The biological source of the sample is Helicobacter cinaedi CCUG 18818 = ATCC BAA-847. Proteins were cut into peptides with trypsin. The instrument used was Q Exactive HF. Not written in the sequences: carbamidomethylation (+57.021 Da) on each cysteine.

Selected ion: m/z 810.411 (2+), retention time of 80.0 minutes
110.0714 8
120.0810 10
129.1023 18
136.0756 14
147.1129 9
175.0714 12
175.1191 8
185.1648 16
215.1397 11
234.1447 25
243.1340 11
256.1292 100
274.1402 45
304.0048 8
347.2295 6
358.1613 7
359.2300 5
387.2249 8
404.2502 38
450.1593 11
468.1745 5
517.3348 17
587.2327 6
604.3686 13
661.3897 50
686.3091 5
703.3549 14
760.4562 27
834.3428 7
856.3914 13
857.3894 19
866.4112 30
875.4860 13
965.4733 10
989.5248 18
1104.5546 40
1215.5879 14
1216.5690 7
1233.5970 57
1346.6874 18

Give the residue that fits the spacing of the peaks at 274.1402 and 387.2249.
The match is leucine or isoleucine (L/I): gap 113.0847, residue mass 113.0841.

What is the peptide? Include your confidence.
SSVIEN(deam)NDVGSIGLSK - fairly confident

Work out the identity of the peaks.
147.11 -> y1, 234.14 -> y2, 347.23 -> y3, 404.25 -> y4, 517.33 -> y5, 604.37 -> y6, 661.39 -> y7, 760.46 -> y8, 875.49 -> y9, 989.52 -> y10, 1104.55 -> y11, 1233.60 -> y12, 1346.69 -> y13, 175.07 -> b2, 274.14 -> b3, 387.22 -> b4, 1216.57 -> b12, 129.10 -> y1-18, 1215.59 -> y12-18, 256.13 -> b3-18, 359.23 -> a4, 215.14 -> int. IE-28, 243.13 -> int. IE, 358.16 -> int. IEN(deam)